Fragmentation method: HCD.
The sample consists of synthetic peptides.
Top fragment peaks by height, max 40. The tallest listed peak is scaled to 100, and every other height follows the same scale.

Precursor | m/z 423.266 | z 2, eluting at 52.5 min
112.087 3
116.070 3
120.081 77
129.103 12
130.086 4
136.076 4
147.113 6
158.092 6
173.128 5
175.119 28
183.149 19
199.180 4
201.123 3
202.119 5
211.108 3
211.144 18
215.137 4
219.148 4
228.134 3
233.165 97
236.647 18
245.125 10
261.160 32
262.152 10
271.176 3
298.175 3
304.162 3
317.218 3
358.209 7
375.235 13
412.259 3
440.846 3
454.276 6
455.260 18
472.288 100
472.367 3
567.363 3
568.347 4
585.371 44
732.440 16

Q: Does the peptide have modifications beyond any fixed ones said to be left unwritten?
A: None.

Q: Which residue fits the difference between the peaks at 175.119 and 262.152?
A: Measured gap 87.033 versus residue mass 87.032: a match to serine (S).

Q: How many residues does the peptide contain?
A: 7 amino acid residues.

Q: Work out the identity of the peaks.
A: 175.119 y1, 262.152 y2, 375.235 y3, 472.288 y4, 236.647 y4++, 585.371 y5, 732.440 y6, 261.160 b2, 158.092 y1-NH3, 245.125 y2-NH3, 358.209 y3-NH3, 454.276 y4-H2O, 455.260 y4-NH3, 228.134 y4-NH3++, 567.363 y5-H2O, 568.347 y5-NH3, 233.165 a2, 173.128 int. LS-CO, 183.149 int. LP-CO, 201.123 int. LS, 211.144 int. LP, 298.175 int. PLS, 112.087 immonium R-NH3, 120.081 immonium F

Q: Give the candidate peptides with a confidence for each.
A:
#1 LFLPLSR	very high, 99%